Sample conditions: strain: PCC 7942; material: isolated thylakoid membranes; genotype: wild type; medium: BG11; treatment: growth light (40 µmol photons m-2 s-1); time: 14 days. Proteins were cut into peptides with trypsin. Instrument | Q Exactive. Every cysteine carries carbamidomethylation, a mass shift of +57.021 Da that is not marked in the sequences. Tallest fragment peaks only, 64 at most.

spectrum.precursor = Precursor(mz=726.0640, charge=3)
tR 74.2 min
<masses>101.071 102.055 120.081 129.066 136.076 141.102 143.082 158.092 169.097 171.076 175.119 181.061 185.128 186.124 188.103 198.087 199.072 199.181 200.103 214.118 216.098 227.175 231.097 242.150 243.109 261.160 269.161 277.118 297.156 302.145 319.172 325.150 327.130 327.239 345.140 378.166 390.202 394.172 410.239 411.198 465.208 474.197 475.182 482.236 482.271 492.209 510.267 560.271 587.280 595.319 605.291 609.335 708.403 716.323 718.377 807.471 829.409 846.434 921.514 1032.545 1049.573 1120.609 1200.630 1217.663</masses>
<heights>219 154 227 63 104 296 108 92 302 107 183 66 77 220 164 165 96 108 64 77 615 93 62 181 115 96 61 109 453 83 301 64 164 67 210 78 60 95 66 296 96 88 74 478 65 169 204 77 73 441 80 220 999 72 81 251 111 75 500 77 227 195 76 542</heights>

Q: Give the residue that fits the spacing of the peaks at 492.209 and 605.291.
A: Measured gap 113.082 versus residue mass 113.084: a match to leucine or isoleucine (L/I).

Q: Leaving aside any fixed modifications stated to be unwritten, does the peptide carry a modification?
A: No modification to report.

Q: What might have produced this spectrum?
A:
1. NTEFLLAGLPAQNVLLYGSR (0.99)

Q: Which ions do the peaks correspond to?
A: immonium Q = 101.071; immonium E = 102.055; immonium F = 120.081; internal-AG = 129.066; immonium Y = 136.076; internal-PA-28 = 141.102; y1-17 = 158.092; internal-PA = 169.097; y1 = 175.119; internal-LA = 185.128; internal-NV-28 = 186.124; a2 = 188.103; b2-18 = 198.087; b2-17 = 199.072; internal-LL-28 = 199.181; internal-AQ = 200.103; internal-NV = 214.118; b2 = 216.098; internal-LL = 227.175; internal-TE = 231.097; internal-LAG = 242.150; internal-QN = 243.109; internal-FL = 261.160; internal-EF = 277.118; internal-PAQ = 297.156; y3-17 = 302.145; y3 = 319.172; b3-18 = 327.130; b3 = 345.140; internal-TEF = 378.166; internal-EFL = 390.202; internal-LPAQ = 410.239; internal-PAQN = 411.198; y4-17 = 465.208; b4-18 = 474.197; b4-17 = 475.182; y4 = 482.236; b4 = 492.209; internal-PAQNV = 510.267; b5-18 = 587.280; y5 = 595.319; b5 = 605.291; y11^2+ = 609.335; y6 = 708.403; b6 = 718.377; y7 = 807.471; b8-17 = 829.409; b8 = 846.434; y8 = 921.514; y9-17 = 1032.545; y9 = 1049.573; y10 = 1120.609; y11-17 = 1200.630; y11 = 1217.663

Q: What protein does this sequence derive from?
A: ATPase (Synpcc7942_0255, Q31RN2), residues 212 to 231.

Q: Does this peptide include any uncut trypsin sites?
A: The peptide contains none.

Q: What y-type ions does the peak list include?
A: y1, y3, y4, y5, y6, y7, y8, y9, y10 and y11.